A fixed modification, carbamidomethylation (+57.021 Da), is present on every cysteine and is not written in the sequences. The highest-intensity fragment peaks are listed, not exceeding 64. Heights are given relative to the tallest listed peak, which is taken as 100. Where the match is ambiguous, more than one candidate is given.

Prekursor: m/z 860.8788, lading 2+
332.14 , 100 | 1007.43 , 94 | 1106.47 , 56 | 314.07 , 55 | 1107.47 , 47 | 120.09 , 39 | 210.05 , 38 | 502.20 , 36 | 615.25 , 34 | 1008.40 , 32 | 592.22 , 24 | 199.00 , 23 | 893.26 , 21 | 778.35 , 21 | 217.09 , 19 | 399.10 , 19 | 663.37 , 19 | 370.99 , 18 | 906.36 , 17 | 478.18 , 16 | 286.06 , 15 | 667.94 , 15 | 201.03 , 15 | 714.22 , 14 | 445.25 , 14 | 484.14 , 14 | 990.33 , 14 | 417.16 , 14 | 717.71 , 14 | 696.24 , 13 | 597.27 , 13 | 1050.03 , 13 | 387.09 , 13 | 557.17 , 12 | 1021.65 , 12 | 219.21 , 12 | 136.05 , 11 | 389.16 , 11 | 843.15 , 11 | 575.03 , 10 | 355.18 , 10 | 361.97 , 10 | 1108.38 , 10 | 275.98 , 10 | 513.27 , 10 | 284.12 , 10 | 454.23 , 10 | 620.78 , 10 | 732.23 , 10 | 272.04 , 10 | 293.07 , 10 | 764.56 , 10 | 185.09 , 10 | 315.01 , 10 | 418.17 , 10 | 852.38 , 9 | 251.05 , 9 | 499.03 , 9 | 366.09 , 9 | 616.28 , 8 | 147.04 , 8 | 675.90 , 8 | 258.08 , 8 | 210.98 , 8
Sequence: DTDIGLVNDDANSDEK - 99%
Precursor error: -0.3 ppm
Bonds covered: 12 of 15
Protein: Multiple RNA-binding domain-containing protein 1 (MRD1, Q06106)
Position in protein: 252-267
Protein's organism: Saccharomyces cerevisiae
Measured neutral mass: 1719.743 Da
Assigned peaks: 147.04 (y1), 478.18 (y4), 592.22 (y5), 663.37 (y6), 778.35 (y7), 893.26 (y8), 1007.43 (y9), 1106.47 (y10), 217.09 (b2), 332.14 (b3), 445.25 (b4), 502.20 (b5), 615.25 (b6), 990.33 (y9-17), 199.00 (b2-18), 314.07 (b3-18), 484.14 (b5-18), 597.27 (b6-18), 417.16 (a4), 616.28 (b6 iso1), 1008.40 (y9 iso1), 1107.47 (y10 iso1)

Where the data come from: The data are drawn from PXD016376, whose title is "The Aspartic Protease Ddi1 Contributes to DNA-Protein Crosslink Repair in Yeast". Material from Saccharomyces cerevisiae was analysed. Conditions of this sample: material: chromatin fraction. The protease used was trypsin. Instrument used: Orbitrap Fusion. Fragmentation used: HCD. Fragment m/z values are accurate only to about 0.5.